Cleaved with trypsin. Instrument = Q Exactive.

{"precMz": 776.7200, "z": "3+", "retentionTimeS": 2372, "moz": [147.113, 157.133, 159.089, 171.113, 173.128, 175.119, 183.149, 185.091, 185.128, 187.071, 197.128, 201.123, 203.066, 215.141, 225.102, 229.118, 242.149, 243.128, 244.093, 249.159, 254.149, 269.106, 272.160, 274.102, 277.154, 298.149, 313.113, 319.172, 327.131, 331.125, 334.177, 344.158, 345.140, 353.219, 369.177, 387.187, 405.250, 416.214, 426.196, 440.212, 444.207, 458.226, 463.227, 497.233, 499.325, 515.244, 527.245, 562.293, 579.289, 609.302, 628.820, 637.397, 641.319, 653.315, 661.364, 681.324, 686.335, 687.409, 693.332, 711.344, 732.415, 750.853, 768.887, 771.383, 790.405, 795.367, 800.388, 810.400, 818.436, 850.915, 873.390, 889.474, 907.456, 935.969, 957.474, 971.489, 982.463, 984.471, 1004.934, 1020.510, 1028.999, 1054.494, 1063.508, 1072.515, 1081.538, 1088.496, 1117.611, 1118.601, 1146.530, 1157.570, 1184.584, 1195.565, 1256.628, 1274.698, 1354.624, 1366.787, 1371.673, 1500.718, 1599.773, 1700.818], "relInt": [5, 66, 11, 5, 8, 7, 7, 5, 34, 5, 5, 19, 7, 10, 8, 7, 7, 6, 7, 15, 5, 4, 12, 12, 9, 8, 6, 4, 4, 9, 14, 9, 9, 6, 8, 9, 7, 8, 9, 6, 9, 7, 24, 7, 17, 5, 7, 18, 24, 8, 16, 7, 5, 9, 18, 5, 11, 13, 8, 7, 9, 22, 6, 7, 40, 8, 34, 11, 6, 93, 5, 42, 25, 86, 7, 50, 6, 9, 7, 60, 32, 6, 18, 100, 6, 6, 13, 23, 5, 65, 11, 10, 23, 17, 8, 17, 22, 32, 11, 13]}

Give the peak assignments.
* 157.133 = a2
* 171.113 = internal GL
* 173.128 = internal LS-CO
* 175.119 = y1
* 185.128 = b2
* 187.071 = internal DA
* 197.128 = internal LT-H2O
* 201.123 = internal LS
* 203.066 = internal SD
* 215.141 = internal LT
* 229.118 = internal VE
* 242.149 = internal AGL
* 244.093 = internal DAG
* 254.149 = b3-H2O
* 269.106 = internal HM
* 272.160 = b3
* 274.102 = internal SDA
* 319.172 = y3
* 331.125 = internal SDAG
* 369.177 = b4-H2O
* 387.187 = b4
* 440.212 = b5-H2O
* 458.226 = b5
* 463.227 = y5
* 497.233 = b6-H2O
* 515.244 = b6
* 562.293 = y6
* 579.289 = y11^2
* 628.820 = y12^2
* 661.364 = y7
* 686.335 = y13^2
* 711.344 = b14-H2O^2
* 750.853 = y14^2
* 790.405 = y8
* 800.388 = y15^2
* 850.915 = y16^2
* 889.474 = y9
* 907.456 = y17^2
* 935.969 = y18^2
* 971.489 = y19^2
* 1020.510 = y10
* 1028.999 = y20^2
* 1054.494 = b11-H2O
* 1063.508 = y21-H2O^2
* 1072.515 = b11
* 1157.570 = y11
* 1256.628 = y12
* 1354.624 = y13-NH3
* 1371.673 = y13
* 1500.718 = y14
* 1599.773 = y15
* 1700.818 = y16

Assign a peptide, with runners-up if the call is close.
* ALSDAGLTVEDVHMVEVVGSGSR (prob. 0.99)